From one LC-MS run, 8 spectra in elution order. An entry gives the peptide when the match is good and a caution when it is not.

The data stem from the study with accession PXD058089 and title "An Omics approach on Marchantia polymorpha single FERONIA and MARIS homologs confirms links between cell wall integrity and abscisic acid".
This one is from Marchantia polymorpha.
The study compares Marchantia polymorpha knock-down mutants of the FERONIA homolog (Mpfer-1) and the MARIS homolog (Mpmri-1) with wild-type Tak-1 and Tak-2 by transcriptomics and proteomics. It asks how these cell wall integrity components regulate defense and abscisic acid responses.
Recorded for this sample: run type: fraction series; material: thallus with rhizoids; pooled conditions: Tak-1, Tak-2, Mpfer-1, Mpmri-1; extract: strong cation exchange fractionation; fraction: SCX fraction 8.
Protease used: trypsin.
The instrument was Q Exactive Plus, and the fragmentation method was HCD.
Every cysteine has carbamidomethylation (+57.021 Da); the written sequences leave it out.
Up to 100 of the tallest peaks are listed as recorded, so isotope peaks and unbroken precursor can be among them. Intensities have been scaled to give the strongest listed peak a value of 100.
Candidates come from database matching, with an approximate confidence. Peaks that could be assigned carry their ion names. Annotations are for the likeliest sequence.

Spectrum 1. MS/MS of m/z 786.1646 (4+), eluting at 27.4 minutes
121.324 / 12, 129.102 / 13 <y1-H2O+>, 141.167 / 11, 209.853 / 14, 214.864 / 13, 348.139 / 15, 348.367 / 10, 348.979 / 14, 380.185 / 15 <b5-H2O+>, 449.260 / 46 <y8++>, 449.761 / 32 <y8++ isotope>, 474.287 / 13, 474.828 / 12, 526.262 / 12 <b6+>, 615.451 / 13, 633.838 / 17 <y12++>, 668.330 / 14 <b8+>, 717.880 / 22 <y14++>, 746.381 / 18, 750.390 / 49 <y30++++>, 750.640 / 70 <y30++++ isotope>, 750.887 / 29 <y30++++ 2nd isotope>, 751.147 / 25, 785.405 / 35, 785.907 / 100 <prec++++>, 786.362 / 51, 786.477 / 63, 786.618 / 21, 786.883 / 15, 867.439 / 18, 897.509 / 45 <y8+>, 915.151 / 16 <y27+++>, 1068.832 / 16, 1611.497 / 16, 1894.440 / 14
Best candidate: AAPSAQAAPEKEKPGTATPAPNGTPADKPNKK isolated at M+1 (prob. 60%)

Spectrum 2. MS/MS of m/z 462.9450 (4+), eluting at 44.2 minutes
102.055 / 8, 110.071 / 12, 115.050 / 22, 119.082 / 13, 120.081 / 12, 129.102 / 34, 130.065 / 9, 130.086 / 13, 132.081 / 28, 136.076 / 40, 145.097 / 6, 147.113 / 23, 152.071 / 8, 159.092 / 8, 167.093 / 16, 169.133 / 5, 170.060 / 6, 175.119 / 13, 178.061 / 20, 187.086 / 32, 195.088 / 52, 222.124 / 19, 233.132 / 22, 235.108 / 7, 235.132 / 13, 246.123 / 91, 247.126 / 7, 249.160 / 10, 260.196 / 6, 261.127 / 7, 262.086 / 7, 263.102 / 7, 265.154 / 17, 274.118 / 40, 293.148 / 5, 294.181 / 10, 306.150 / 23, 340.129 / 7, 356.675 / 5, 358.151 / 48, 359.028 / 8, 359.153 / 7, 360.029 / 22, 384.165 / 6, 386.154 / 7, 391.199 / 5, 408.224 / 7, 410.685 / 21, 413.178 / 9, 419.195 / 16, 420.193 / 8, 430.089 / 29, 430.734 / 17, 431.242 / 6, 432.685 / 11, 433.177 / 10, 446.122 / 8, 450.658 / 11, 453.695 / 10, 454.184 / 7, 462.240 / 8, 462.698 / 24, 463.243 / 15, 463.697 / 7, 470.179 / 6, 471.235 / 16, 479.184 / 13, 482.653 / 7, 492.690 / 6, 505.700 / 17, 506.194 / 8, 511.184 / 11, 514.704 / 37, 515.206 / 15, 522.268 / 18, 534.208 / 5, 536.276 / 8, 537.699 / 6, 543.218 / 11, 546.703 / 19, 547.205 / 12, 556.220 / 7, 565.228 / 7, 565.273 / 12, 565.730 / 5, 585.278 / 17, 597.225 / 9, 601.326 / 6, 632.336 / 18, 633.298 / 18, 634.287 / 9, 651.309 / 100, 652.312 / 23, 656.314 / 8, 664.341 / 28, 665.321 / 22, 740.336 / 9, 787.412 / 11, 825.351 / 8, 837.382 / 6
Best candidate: unknown

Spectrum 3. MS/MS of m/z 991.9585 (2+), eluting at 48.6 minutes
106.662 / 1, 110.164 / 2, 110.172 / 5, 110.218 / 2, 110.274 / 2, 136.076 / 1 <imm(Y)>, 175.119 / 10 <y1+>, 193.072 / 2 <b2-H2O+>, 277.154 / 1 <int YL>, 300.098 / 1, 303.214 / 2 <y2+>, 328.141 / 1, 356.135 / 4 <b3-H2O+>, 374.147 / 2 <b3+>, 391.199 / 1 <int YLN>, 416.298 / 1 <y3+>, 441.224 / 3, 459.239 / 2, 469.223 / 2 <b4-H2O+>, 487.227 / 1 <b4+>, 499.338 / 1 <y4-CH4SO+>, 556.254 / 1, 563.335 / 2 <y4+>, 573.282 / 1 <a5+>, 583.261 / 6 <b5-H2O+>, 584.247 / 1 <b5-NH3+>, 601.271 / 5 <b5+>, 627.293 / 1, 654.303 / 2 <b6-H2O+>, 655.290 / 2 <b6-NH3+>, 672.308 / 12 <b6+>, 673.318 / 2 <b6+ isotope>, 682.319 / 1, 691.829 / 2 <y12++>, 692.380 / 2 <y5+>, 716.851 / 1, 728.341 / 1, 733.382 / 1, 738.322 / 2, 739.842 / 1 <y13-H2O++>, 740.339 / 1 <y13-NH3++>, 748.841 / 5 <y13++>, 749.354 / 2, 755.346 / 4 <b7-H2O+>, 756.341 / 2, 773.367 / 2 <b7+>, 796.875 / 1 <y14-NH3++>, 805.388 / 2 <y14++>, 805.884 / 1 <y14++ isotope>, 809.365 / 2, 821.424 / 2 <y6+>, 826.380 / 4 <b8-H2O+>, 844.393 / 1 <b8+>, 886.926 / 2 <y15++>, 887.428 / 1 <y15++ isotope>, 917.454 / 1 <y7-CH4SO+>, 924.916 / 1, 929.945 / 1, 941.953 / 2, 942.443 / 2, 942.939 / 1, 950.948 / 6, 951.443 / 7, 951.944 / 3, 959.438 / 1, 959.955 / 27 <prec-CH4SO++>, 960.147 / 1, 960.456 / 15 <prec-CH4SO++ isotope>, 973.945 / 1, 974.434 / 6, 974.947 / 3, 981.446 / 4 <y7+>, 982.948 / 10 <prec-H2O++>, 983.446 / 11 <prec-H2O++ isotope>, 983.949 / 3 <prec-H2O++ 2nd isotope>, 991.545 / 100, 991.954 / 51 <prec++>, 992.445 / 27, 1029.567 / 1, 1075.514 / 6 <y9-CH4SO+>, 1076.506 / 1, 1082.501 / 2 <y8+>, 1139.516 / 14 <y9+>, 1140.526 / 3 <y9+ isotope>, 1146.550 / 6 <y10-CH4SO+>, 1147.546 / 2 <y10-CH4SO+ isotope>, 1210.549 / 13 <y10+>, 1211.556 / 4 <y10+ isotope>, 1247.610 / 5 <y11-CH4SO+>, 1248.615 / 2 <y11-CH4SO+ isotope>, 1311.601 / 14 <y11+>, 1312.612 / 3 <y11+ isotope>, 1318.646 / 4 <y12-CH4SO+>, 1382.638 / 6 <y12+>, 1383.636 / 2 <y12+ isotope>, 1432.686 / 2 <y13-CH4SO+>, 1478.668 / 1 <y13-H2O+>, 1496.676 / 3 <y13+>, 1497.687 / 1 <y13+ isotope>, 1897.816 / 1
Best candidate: GH(ox)YLNATAGTCEEM(ox)LKR (prob. 75%)

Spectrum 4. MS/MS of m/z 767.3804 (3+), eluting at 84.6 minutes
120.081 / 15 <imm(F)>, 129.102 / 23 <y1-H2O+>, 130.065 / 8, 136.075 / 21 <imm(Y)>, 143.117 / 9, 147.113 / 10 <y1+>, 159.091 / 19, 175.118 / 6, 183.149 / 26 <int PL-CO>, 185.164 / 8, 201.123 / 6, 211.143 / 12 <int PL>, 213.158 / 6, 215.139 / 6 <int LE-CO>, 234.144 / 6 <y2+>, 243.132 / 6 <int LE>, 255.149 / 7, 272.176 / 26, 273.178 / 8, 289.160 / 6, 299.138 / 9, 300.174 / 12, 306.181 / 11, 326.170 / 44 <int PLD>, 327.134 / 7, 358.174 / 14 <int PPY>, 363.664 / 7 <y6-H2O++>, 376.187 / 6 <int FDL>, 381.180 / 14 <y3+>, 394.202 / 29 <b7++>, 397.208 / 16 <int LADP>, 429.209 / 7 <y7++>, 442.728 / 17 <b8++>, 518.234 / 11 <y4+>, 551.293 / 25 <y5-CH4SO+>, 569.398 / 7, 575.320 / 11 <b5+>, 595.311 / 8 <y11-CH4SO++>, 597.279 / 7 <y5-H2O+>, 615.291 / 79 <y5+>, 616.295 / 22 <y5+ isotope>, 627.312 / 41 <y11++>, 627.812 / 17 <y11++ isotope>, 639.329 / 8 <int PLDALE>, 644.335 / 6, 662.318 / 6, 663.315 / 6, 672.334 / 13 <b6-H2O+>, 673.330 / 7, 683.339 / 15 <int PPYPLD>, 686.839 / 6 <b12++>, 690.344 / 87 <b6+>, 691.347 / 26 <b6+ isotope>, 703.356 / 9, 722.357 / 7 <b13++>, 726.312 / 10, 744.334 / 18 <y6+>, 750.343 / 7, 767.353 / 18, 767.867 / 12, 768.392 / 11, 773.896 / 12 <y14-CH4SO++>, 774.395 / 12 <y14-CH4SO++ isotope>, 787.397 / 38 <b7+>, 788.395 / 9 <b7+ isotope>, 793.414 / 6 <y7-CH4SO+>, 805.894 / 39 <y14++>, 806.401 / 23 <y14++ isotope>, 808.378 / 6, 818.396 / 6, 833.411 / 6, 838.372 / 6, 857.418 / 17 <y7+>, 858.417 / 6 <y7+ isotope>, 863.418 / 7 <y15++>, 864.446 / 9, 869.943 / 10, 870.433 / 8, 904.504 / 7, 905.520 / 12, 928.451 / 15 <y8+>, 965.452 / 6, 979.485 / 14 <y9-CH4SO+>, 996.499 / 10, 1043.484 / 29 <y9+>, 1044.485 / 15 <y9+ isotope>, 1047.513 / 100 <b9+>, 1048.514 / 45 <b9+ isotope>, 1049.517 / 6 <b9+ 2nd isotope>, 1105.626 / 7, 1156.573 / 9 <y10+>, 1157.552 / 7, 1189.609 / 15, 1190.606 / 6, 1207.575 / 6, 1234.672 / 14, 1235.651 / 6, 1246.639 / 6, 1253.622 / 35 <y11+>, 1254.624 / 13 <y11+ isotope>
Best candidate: KFDLADPPYPLDALEPHM(ox)SK (prob. 99%)
Calculated mass: 2299.1195 Da | Cleavages seen: 15 of 19 | Termini: one end was not made by the enzyme | Residues the ladder does not order: K1-A5

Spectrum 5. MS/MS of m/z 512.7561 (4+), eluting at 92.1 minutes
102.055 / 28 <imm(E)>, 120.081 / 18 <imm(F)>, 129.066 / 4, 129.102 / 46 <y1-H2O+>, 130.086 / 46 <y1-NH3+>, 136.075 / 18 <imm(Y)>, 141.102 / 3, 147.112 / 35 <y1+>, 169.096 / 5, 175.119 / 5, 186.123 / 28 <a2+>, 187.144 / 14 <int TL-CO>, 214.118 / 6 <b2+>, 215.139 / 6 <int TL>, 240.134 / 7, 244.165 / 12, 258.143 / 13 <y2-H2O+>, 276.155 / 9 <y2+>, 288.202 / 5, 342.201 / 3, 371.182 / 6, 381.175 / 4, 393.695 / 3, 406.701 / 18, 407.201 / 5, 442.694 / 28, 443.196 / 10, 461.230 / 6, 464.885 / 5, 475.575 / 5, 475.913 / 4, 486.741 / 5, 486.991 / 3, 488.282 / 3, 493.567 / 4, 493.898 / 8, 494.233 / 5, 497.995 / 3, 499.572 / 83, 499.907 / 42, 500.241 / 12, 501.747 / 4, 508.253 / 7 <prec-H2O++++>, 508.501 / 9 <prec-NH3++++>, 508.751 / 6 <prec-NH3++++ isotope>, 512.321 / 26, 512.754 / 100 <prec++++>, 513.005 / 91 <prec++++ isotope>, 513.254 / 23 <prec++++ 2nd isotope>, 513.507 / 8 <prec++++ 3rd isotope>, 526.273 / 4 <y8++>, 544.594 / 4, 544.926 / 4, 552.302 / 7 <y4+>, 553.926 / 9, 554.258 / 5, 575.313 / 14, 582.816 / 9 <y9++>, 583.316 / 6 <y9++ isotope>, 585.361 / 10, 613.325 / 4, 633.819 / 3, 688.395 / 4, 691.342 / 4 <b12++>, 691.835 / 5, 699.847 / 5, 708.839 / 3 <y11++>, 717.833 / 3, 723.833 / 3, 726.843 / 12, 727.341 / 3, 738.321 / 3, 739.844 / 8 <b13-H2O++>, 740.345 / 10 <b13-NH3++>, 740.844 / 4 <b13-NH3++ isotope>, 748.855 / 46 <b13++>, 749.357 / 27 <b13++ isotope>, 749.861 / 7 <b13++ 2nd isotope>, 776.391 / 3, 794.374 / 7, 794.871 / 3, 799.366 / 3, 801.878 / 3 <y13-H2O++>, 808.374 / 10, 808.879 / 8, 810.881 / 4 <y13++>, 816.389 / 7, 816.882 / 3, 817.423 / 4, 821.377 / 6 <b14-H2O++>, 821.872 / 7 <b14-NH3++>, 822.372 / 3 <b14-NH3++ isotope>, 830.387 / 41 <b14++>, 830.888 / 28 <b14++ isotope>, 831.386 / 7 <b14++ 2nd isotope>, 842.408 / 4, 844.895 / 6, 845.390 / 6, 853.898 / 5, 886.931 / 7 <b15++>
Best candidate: NVTLGFVDLLRDDYIEK with a calcium ion in place of two protons (+37.947 Da) (unlocalised) (prob. 90%)

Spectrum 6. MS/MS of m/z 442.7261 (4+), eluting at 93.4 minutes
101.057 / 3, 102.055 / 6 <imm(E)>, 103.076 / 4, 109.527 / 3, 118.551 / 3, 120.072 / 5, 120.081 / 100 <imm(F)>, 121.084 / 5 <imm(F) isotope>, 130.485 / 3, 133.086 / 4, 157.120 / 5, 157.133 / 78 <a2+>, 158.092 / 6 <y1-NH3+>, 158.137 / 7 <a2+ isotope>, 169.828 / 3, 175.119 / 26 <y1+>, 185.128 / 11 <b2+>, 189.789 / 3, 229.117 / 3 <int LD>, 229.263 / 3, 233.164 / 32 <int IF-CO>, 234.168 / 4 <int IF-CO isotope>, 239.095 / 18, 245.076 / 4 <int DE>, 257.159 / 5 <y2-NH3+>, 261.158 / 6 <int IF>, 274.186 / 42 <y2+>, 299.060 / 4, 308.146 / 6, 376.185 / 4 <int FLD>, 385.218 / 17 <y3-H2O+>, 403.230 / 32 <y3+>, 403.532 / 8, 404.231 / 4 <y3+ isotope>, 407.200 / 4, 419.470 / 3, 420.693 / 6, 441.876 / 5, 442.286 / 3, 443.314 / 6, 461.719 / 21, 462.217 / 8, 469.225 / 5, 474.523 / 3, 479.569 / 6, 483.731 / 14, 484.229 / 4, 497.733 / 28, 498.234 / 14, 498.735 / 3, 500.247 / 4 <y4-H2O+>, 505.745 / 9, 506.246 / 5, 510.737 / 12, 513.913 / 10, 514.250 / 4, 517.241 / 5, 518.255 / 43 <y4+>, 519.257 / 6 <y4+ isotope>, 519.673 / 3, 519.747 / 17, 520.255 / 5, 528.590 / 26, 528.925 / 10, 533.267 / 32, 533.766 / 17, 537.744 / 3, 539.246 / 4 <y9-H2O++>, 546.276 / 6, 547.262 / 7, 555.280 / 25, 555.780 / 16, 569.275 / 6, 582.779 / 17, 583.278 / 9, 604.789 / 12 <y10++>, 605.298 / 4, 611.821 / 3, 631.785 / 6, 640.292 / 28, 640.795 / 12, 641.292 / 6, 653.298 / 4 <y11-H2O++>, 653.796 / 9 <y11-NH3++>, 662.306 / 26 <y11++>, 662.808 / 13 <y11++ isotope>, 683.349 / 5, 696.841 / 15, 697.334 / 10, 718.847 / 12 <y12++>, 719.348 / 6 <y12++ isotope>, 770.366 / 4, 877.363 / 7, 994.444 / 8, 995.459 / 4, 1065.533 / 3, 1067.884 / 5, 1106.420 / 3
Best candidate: AIFLDLEPTVIDEVR and a calcium ion in place of two protons (+37.947 Da), position not fixed by the fragments (prob. 90%)

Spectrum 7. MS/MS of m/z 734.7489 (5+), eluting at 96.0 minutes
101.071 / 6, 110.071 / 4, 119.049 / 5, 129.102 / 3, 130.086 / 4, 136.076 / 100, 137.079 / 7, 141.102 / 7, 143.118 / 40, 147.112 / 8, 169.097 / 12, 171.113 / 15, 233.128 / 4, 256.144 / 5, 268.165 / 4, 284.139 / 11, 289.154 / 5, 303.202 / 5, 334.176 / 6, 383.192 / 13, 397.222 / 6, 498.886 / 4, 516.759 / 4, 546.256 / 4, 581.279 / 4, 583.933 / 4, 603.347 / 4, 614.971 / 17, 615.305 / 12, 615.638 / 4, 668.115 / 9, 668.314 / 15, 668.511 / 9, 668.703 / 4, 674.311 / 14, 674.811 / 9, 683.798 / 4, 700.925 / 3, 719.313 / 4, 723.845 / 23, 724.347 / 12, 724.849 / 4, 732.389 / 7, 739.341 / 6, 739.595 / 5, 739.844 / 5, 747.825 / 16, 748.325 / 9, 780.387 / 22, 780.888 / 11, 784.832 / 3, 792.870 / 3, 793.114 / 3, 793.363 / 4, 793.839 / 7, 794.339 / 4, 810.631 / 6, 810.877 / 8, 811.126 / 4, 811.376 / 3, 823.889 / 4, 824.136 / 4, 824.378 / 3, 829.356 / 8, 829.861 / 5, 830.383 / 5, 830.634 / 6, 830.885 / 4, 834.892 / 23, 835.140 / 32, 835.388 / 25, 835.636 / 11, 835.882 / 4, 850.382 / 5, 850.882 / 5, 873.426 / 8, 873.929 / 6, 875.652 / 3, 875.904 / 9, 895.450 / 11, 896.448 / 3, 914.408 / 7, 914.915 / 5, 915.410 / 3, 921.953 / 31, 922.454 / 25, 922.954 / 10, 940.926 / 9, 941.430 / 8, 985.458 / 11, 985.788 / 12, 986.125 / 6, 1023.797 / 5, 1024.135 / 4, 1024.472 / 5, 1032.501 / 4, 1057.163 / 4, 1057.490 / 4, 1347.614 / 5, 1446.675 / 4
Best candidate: no peptide assigned

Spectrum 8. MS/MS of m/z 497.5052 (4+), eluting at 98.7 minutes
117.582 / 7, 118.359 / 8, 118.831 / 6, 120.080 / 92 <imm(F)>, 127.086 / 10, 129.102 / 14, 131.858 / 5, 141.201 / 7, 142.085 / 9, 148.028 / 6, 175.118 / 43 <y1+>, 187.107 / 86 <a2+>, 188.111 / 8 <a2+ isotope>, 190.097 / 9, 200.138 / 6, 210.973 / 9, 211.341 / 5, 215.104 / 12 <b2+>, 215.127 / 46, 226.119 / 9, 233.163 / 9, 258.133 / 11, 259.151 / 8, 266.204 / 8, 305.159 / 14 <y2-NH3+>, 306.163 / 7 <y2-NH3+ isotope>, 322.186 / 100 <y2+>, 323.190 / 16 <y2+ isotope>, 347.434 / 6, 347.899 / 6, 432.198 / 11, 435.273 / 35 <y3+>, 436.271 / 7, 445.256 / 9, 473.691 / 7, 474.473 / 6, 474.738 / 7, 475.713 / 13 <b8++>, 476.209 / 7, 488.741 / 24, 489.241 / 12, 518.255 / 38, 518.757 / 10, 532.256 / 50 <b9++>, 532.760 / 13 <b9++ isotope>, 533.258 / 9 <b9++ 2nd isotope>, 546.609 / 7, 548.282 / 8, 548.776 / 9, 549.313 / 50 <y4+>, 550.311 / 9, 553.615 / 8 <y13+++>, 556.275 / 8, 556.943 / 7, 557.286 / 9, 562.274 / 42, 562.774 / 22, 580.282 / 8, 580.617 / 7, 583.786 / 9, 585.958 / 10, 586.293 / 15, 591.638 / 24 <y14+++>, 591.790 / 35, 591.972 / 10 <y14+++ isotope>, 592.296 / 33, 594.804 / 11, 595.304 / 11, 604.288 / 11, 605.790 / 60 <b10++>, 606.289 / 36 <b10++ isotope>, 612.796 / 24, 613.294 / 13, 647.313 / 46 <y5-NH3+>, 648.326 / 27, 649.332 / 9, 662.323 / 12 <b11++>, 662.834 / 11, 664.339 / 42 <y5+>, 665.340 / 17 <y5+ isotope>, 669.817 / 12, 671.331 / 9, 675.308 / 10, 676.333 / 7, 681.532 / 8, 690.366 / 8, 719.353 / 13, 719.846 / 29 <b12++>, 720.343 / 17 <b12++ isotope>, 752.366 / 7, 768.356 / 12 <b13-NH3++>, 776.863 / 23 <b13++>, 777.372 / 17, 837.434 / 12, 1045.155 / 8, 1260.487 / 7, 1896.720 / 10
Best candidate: DVNKQDVLLFIDNIFR, carrying a calcium ion in place of two protons (+37.947 Da) at an undetermined site (prob. 90%)